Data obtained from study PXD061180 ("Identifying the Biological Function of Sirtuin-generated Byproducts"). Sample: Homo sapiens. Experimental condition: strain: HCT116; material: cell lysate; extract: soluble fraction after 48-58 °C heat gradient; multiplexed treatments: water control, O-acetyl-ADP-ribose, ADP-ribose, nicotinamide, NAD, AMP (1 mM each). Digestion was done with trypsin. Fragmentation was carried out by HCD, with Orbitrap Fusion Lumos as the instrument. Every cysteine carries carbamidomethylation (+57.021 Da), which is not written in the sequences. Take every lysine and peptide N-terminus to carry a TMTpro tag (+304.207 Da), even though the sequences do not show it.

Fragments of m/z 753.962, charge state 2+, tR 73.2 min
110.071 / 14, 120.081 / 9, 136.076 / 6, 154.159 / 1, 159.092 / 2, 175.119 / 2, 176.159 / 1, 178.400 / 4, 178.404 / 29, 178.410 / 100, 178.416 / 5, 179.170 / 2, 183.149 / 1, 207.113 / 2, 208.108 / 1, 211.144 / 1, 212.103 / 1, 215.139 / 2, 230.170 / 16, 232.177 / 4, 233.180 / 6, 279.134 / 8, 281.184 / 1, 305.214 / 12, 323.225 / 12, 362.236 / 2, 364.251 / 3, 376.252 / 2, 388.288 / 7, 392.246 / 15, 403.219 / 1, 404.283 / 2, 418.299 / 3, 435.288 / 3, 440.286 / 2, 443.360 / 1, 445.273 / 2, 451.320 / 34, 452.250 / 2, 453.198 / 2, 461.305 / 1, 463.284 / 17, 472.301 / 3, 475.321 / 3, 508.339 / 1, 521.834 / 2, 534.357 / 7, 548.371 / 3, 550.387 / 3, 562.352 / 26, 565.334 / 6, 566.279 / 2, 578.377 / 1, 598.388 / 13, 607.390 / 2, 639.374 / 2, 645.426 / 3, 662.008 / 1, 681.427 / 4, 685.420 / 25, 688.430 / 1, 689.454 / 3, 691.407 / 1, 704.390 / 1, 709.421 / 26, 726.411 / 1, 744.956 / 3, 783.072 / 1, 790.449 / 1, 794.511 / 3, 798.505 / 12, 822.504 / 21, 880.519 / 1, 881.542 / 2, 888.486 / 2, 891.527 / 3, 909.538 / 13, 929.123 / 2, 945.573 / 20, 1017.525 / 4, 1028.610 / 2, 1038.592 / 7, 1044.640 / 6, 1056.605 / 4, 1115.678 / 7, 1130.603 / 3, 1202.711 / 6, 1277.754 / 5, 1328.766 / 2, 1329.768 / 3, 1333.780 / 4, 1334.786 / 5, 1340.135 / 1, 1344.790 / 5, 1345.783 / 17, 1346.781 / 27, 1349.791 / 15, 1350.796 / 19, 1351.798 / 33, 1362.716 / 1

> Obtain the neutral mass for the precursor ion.
1505.909 Da [(m/z − 1.00728) × 2].

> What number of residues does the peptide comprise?
The peptide has 8 residues.

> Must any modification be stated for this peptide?
No, nothing to report.

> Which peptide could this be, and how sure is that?
SAVFLSFK
Confidence: 0.99
Lower-ranked matches: none

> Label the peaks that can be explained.
120.081 (Imm-F), 305.214 (whole tag), 364.251 (a1), 392.246 (b1), 435.288 (a2), 445.273 (b2-H2O), 451.320 (y1), 463.284 (b2), 534.357 (a3), 562.352 (b3), 598.388 (y2), 681.427 (a4), 685.420 (y3), 691.407 (b4-H2O), 709.421 (b4), 744.956 (precursor-H2O++), 794.511 (a5), 798.505 (y4), 822.504 (b5), 881.542 (a6), 891.527 (b6-H2O), 909.538 (b6), 945.573 (y5), 1028.610 (a7), 1038.592 (b7-H2O), 1044.640 (y6), 1056.605 (b7), 1115.678 (y7)